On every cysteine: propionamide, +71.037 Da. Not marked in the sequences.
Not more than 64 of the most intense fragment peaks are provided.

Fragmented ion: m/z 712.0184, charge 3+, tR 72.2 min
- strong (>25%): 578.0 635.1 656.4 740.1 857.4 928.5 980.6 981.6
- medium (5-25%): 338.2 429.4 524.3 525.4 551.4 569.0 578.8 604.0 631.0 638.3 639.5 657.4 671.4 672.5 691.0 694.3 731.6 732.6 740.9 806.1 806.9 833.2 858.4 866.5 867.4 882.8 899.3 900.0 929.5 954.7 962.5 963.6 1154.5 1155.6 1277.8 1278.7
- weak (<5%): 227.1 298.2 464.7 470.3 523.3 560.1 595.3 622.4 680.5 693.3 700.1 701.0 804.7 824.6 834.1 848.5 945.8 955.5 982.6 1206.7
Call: LLGSVGEPINPEAWM[Oxidation]WYR
Posterior probability: 99%
PTMs: oxidation on M15
Monoisotopic mass: 2133.0353 Da
Precursor error: -0.9 ppm
Matched intensity: 79%
Backbone bonds with an ion: 12 of 17
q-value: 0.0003
Fragment ions:
| m/z | ion |
|---|---|
| 227.1 | b(2) |
| 338.2 | y(2) |
| 429.4 | y(5)^2+ |
| 470.3 | b(5) |
| 524.3 | y(3) |
| 525.4 | y(3) isotope |
| 578.0 | y(8)^2+ |
| 604.0 | b(12)^2+ |
| 635.1 | y(9)^2+ |
| 638.3 | b(7)-H2O |
| 639.5 | b(13)^2+ |
| 656.4 | b(7) |
| 657.4 | b(7) isotope |
| 671.4 | y(4) |
| 672.5 | y(4) isotope |
| 732.6 | b(14)^2+ |
| 740.1 | y(11)^2+ |
| 804.7 | y(12)^2+ |
| 806.1 | b(15)^2+ |
| 833.2 | y(13)^2+ |
| 848.5 | b(9)-H2O |
| 857.4 | y(5) |
| 858.4 | y(5) isotope |
| 866.5 | b(9) |
| 867.4 | b(9) isotope |
| 882.8 | y(14)^2+ |
| 899.3 | b(16)^2+ |
| 928.5 | y(6) |
| 929.5 | y(6) isotope |
| 954.7 | y(16)^2+ |
| 962.5 | b(10)-H2O |
| 980.6 | b(10) or b(17)^2+ |
| 1154.5 | y(8) |
| 1155.6 | y(8) isotope |
| 1206.7 | b(12) |
| 1277.8 | b(13) |
| 1278.7 | b(13) isotope |

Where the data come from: Sample conditions: run type: fraction series; organism: Methanosaeta and Candidatus Velamenicoccus archaeovorus (enrichment culture); material: cells; medium: methanogenic medium with limonene as carbon source; fraction: gel slice 02. Digestion enzyme: trypsin. Spectra were acquired by CID fragmentation; the instrument was LTQ Orbitrap Velos. Low-resolution MS/MS; allow 0.5 m/z on fragment masses.